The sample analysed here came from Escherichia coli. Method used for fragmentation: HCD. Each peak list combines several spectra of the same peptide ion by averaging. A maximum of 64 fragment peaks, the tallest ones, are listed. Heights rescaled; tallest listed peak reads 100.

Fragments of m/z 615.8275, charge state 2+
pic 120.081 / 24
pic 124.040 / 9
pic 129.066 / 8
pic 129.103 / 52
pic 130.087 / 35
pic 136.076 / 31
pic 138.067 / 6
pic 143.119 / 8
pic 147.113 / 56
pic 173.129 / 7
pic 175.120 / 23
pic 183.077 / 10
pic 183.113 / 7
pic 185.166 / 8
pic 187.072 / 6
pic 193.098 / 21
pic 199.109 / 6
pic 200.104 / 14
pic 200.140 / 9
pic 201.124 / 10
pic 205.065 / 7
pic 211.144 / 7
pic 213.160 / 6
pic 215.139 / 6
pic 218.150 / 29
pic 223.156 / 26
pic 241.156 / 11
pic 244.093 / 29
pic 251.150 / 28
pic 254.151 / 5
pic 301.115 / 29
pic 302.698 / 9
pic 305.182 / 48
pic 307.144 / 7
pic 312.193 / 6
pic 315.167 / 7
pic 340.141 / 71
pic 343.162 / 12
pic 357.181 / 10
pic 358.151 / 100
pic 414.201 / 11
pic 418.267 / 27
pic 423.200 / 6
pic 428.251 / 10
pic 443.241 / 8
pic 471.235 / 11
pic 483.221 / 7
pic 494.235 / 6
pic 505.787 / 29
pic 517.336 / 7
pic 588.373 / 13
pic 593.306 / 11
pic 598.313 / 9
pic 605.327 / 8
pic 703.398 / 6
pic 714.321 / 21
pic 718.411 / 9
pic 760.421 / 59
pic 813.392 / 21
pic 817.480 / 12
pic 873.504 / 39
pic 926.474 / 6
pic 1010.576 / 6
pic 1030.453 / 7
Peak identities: 129.103 = y1-H2O, 130.087 = y1-NH3, 136.076 = Imm-Y, 147.113 = y1, 185.166 = int. VL-CO, 187.072 = int. DA, 193.098 = a2, 200.140 = y2-H2O, 201.124 = y2-NH3, 213.160 = int. VL, 218.150 = y2, 223.156 = int. HL-CO, 244.093 = int. GDA, 251.150 = int. HL, 305.182 = y3, 340.141 = b3-H2O, 343.162 = int. GDAV, 357.181 = int. LGDA, 358.151 = b3, 418.267 = y4, 423.200 = int. HLGD, 428.251 = y9-H2O^2+, 443.241 = a4, 471.235 = b4, 505.787 = y10^2+, 517.336 = y5, 588.373 = y6, 703.398 = y7, 714.321 = b7, 760.421 = y8, 813.392 = b8, 873.504 = y9, 926.474 = b9
Peptide call: GYHLGDAVLSAK (very strong, 99%)
Modifications: none; Elemental formula: C55H87N15O17; Calculated monoisotopic mass: 1229.6404 Da; Intensity explained: 74%; Residues whose order the peaks leave open: G1-Y2